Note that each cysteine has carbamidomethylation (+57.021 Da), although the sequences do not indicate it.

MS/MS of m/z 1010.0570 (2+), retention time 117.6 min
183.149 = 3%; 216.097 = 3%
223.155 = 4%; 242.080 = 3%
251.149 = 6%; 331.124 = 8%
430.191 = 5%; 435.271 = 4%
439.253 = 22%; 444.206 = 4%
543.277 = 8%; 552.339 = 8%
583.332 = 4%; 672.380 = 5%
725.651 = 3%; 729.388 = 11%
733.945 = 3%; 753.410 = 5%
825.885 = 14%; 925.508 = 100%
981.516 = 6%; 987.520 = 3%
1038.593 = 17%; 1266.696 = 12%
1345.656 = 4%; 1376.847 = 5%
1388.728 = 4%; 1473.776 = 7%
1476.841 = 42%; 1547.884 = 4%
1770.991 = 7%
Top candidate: VLDSGAPIK[Succinyl]IPVGPETLGR, about even, 40%
Measured neutral mass: 2018.099 Da
Peak assignments: {"y7": 729.388, "y9": 925.508, "y10": 1038.593, "y11": 1266.696, "y13": 1476.841, "y14": 1547.884, "b6": 543.277, "b8": 753.410, "b9": 981.516, "int SGA": 216.097, "int DSGA": 331.124, "int PIK[Succinyl]": 439.253, "int PIK[Succinyl]I": 552.339}

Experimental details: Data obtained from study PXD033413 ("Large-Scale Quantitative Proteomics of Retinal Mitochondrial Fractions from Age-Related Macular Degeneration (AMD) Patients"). This one is from Homo sapiens. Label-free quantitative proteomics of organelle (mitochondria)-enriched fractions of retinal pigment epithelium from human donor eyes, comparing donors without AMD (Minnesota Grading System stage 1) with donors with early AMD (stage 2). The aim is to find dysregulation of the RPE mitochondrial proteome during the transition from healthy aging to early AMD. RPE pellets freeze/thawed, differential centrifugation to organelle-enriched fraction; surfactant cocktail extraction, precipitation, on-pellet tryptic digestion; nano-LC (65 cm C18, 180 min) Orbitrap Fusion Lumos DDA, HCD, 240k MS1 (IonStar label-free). Proteins were cut into peptides with trypsin. Data acquired on Orbitrap Fusion Lumos.